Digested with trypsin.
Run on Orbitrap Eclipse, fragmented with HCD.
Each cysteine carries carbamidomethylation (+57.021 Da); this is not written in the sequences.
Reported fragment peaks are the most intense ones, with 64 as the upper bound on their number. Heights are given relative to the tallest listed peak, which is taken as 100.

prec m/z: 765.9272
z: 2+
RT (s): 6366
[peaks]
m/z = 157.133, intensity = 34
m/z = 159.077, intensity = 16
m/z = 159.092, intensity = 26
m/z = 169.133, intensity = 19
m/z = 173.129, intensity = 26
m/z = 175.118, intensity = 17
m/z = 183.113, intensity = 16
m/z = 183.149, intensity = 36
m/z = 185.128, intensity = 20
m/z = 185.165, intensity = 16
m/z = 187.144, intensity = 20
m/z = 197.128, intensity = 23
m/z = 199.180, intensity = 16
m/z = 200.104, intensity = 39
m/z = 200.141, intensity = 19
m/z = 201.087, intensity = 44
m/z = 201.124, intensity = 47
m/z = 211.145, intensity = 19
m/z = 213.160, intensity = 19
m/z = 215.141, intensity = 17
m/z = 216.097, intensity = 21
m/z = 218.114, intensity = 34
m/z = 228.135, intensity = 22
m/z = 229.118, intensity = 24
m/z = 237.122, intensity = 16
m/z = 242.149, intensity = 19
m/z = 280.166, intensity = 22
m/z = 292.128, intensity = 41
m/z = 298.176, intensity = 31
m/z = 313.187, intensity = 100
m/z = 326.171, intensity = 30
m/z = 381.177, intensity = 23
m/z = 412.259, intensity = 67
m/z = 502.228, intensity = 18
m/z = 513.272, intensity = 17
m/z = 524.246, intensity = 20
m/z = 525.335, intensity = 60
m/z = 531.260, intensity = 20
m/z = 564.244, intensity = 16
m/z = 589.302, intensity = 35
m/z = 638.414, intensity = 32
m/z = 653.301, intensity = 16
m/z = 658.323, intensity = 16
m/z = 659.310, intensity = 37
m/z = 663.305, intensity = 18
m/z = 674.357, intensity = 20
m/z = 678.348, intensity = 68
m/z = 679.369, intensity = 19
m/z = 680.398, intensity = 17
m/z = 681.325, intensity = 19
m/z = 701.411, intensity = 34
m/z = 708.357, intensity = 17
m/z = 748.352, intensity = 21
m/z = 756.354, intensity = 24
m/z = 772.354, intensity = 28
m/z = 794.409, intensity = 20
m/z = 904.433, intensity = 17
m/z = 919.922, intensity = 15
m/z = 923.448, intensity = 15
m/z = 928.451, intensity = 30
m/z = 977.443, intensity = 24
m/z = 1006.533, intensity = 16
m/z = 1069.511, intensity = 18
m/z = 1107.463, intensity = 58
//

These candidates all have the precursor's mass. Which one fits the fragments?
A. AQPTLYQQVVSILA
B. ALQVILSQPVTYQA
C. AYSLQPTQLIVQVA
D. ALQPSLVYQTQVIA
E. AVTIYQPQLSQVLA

Selected: B, ALQVILSQPVTYQA. Match counts for b and y ions: 2 for A, 9 for B, 0 for C, 2 for D and 0 for E.

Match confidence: very strong, 99%
Matched peaks: [(157.13, "a(2)"), (185.13, "b(2)"), (200.10, "y(2)-H2O"), (201.09, "y(2)-NH3"), (218.11, "y(2)"), (280.17, "int(PVT-H2O)"), (298.18, "int(PVT)"), (313.19, "b(3)"), (381.18, "y(3)"), (412.26, "b(4)"), (525.34, "b(5)"), (589.30, "int(PVTYQ)"), (638.41, "b(6)"), (678.35, "y(6)"), (1006.53, "y(9)")]